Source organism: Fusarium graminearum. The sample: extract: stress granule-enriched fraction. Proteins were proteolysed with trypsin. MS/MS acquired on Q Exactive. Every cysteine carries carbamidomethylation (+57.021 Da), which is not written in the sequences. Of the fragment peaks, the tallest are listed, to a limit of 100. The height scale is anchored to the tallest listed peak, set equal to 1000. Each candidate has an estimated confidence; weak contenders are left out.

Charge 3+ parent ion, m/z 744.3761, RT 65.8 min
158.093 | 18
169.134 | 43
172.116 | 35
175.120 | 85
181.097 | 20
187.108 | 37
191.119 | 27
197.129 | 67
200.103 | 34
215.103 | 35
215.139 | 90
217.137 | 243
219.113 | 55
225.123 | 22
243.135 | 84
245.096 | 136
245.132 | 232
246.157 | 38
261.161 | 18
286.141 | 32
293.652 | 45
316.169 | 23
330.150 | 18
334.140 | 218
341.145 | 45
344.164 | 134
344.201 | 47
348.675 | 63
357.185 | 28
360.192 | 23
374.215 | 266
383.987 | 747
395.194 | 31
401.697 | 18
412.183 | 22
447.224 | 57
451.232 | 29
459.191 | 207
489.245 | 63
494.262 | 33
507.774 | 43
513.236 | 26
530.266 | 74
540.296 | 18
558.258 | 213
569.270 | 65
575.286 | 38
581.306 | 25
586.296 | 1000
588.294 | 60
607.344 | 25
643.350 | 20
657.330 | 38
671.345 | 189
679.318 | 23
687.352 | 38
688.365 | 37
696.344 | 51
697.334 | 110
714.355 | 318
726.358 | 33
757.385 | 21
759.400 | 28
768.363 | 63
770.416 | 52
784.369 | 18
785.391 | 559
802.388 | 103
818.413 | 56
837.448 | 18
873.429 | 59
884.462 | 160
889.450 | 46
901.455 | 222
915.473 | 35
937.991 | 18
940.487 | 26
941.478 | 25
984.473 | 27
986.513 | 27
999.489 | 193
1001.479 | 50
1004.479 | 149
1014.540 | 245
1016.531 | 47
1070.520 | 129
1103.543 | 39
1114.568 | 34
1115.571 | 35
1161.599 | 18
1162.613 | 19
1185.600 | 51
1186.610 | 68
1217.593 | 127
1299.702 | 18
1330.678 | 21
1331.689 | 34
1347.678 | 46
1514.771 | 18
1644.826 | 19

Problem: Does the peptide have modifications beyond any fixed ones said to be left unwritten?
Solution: Yes; oxidation on M5.

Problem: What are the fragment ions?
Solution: 175.120 [y1] | 246.157 [y2] | 374.215 [y3] | 489.245 [y4] | 586.296 [y5] | 293.652 [y5 2+] | 714.355 [y6] | 785.391 [y7] | 884.462 [y8] | 999.489 [y9] | 1070.520 [y10] | 1217.593 [y11] | 1330.678 [y12] | 245.132 [b2] | 344.201 [b3] | 588.294 [b5] | 687.352 [b6] | 802.388 [b7] | 901.455 [b8] | 1014.540 [b9] | 1161.599 [b10] | 1347.678 [b12] | 158.093 [y1-NH3] | 357.185 [y3-NH3] | 569.270 [y5-NH3] | 696.344 [y6-H2O] | 697.334 [y6-NH3] | 348.675 [y6-H2O 2+] | 768.363 [y7-NH3] | 657.330 [y12-NH3 2+] | 784.369 [b7-H2O] | 217.137 [a2] | 169.134 [VP-CO internal] | 187.108 [VD-CO internal] | 191.119 [FA-CO internal] | 197.129 [VP internal] | 200.103 [AQ internal] | 215.103 [VD internal] | 219.113 [FA internal] | 245.096 [PM[Oxidation] internal] | 261.161 [IF internal] | 286.141 [ADV internal] | 334.140 [FAD internal] | 341.145 [QPD internal] | 344.164 [VPM[Oxidation] internal] | 412.183 [AQPD internal] | 447.224 [IFAD internal] | 459.191 [PM[Oxidation]VD internal] | 558.258 [PM[Oxidation]VDV internal] | 671.345 [PM[Oxidation]VDVI internal]

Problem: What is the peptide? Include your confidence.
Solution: MIVPM[Oxidation]VDVIFADVAQPDQAR
Confidence in the match: very high, 99%